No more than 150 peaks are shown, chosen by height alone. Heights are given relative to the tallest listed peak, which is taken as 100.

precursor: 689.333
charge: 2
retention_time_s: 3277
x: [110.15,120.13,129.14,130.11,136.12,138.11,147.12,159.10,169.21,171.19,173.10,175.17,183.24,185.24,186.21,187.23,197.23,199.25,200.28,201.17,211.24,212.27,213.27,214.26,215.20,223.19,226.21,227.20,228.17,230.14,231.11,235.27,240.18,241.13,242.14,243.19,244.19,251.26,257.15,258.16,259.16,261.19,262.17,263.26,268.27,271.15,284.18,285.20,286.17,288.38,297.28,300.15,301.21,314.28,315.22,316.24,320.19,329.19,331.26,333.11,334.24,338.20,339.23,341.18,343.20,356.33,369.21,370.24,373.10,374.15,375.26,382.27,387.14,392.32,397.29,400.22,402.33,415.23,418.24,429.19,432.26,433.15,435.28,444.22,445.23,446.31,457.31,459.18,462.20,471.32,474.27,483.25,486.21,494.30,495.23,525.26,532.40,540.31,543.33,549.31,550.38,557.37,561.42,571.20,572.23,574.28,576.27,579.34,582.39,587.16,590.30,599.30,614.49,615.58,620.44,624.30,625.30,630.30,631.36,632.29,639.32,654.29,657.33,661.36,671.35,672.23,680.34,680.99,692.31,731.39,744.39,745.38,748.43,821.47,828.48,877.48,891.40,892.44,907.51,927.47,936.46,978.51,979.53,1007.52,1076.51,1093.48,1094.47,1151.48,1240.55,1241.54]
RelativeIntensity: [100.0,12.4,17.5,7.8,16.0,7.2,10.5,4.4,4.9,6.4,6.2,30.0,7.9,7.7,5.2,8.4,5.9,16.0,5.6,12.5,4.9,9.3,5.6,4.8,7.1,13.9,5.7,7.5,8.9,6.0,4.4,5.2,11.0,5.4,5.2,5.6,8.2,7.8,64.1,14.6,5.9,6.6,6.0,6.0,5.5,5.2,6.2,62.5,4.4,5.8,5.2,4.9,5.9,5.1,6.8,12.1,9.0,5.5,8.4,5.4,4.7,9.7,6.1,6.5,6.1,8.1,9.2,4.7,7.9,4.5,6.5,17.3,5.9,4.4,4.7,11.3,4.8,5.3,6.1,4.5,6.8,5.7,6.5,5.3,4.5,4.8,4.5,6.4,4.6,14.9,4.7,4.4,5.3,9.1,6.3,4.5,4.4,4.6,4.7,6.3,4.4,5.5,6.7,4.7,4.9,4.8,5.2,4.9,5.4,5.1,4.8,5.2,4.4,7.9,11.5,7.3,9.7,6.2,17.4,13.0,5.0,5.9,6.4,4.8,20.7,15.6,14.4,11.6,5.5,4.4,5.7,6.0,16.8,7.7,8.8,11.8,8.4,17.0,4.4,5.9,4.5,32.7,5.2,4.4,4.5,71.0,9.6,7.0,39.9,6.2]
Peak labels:
120.13  imm. F
175.17  y1
257.15  a2
271.15  y2-NH3
285.20  b2
382.27  b3-H2O
400.22  b3
418.24  y3-NH3
435.28  y3
483.25  b4-H2O
549.31  y4
620.44  y5
630.30  b5
680.34  prec-H2O++
731.39  y6-NH3
748.43  y6
877.48  y7
978.51  y8
979.53  y8 iso1
1076.51  y9-NH3
1093.48  y9
1094.47  y9 iso1
1240.55  y10
1241.54  y10 iso1
Best hit: HFDTEQANFLR (0.99)
Modified residues: none
Calculated monoisotopic mass: 1376.6473 Da
Explained intensity: 32%
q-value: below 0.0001
Measured neutral mass: 1376.651 Da
Order not fixed by the main ion series: F9-L10

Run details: Derived from Salmonella phage SPN3US. Recorded for this sample: material: cells; medium: M9CA medium with glucose. Protein digestion was performed with trypsin. MS instrument: Orbitrap Fusion Lumos. Expect fragment mass errors of up to 0.5 m/z.